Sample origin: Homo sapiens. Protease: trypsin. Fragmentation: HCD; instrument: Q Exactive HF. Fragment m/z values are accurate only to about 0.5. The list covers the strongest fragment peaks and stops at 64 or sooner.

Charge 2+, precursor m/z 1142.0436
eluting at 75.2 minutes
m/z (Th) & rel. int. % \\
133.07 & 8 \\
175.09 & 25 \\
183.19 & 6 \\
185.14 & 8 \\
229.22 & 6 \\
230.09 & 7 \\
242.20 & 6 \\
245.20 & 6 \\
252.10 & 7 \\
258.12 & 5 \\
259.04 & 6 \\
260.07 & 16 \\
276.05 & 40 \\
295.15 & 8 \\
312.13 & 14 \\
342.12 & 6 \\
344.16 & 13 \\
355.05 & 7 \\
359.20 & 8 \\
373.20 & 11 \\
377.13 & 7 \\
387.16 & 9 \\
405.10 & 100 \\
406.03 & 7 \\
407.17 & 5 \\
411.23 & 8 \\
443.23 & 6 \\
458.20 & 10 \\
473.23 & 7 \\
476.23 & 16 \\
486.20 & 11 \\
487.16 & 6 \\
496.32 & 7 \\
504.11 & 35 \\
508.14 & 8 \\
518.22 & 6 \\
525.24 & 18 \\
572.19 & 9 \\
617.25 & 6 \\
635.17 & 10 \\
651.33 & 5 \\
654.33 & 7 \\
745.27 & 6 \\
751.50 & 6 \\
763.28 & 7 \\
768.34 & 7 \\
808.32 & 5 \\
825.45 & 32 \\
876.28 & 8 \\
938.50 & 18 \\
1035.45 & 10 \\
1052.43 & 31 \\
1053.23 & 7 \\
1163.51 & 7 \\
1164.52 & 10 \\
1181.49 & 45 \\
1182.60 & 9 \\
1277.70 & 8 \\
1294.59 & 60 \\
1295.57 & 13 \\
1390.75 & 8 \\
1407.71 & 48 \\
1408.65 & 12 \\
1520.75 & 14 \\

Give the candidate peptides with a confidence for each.
1. C[+57.0215]DEVMQLLLENLGNENVHR, 0.99

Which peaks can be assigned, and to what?
133.07 = a1, 175.09 = y1, 258.12 = b2-H2O, 259.04 = b2-NH3, 276.05 = b2, 295.15 = y2-NH3, 312.13 = y2, 377.13 = a3, 387.16 = b3-H2O, 405.10 = b3, 406.03 = b3 13C, 411.23 = y3, 476.23 = a4, 486.20 = b4-H2O, 504.11 = b4, 508.14 = y4-NH3, 525.24 = y4, 617.25 = b5-H2O, 635.17 = b5, 654.33 = y5, 745.27 = b6-H2O, 763.28 = b6, 768.34 = y6, 808.32 = y7-NH3, 825.45 = y7, 876.28 = b7, 938.50 = y8, 1035.45 = y9-NH3, 1052.43 = y9, 1163.51 = y10-H2O, 1164.52 = y10-NH3, 1181.49 = y10, 1182.60 = y10 13C, 1294.59 = y11, 1295.57 = y11 13C, 1390.75 = y12-NH3, 1407.71 = y12, 1408.65 = y12 13C, 1520.75 = y13

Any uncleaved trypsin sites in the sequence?
Missed cleavages: none.